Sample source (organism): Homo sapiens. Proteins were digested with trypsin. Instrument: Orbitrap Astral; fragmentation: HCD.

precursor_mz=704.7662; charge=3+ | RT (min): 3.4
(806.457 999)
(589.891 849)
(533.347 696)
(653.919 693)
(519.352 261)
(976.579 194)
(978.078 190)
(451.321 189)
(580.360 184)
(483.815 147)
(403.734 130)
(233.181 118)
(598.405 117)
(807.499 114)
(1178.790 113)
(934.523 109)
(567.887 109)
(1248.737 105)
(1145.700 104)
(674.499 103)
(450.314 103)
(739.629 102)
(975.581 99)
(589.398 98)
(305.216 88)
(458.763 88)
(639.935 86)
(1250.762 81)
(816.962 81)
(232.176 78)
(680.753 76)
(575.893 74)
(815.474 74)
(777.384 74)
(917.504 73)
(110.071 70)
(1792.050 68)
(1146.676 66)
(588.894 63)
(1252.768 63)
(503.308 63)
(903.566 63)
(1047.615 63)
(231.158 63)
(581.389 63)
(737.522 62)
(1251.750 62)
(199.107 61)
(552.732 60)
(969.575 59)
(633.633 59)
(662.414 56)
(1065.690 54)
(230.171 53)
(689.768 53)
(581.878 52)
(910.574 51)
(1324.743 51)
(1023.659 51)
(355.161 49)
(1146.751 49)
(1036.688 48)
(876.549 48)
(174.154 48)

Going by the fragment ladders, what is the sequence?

Charge 3+ and m/z 704.7662 put the neutral mass of the precursor at 2111.277 Da.

y series (read from the C-terminus; start 19.018, water plus a proton):
y1 451.321: +432.303 = K(+304.21)
y2 580.360: +129.039 = E
y4 806.457: +226.097 = a gap that may be E + P (this step gives no order)
y5 934.523: +128.066 = Q
y6 1047.615: +113.092 = L/I
y7 1146.676: +99.061 = V
Remaining mass between the last y ion and MH+: 965.61 = a stretch of undetermined residues

b fragments, read from the N-terminus, starting with one proton (1.007):
b1 737.522: +736.515 = K(+304.21) with the terminal +304.21
b 1065.690: +328.168 = a stretch of undetermined residues
b 1178.790: +113.100 = L/I

Across the two ladders, b 737.522 to the complement of y 1146.676: 229.09 = a gap that may be Q + T (this step gives no order)

That gives (tmtpro)-K(tmtpro)(229.09 Da)VLQ(226.097 Da)EK(tmtpro); these steps do not settle the rest. I and L are not distinguished.

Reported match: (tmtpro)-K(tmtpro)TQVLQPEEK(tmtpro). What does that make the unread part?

The gap of 229.09 is TQ, calculated 229.106.
The gap of 226.097 is PE, calculated 226.095.
The peptide's calculated mass is 2111.277 Da.

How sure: very strong, 99%
Identified fragments: 451.32 y1, 580.36 y2, 806.46 y4, 403.73 y4^2, 934.52 y5, 1047.62 y6, 1146.68 y7, 737.52 b1, 483.82 b3^2, 1065.69 b4, 533.35 b4^2, 1178.79 b5, 589.89 b5^2, 653.92 b6^2, 917.50 y5-NH3, 458.76 y5-H2O^2, 581.39 b5-NH3^2, 355.16 int. QPE, 305.22 whole tag